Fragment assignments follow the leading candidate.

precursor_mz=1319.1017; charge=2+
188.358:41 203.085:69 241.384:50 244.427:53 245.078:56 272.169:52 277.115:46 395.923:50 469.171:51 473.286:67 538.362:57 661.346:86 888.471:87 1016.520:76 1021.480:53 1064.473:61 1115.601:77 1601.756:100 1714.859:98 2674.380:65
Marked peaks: 473.29 [y4], 661.35 [y6], 888.47 [y8], 1016.52 [y9], 1115.60 [y10], 1601.76 [y14], 1714.86 [y15], 203.09 [b2], 245.08 [internal-ED]
Sequences that fit:
1. MAEEDFEALEDNQVQVQGMIANR | 90%
Mods: none
Mass error: +1.6 ppm
Bonds covered: 8 of 22
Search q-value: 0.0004
Measured neutral mass: 2636.189 Da
Order not fixed by the main ion series: M1-A2, E3-A8, E10-Q13, V16-Q17, G18-M19, I20-R23

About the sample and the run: The specimen is from Chlamydomonas reinhardtii. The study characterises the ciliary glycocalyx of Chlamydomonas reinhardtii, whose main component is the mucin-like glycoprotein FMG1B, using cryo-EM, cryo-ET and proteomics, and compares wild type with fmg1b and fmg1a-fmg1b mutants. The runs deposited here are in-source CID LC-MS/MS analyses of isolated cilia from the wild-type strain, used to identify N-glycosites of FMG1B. Sample details: strain: M32; genotype: wild type; material: isolated cilia. For digestion, trypsin was used. Instrument: Q Exactive HF, HCD.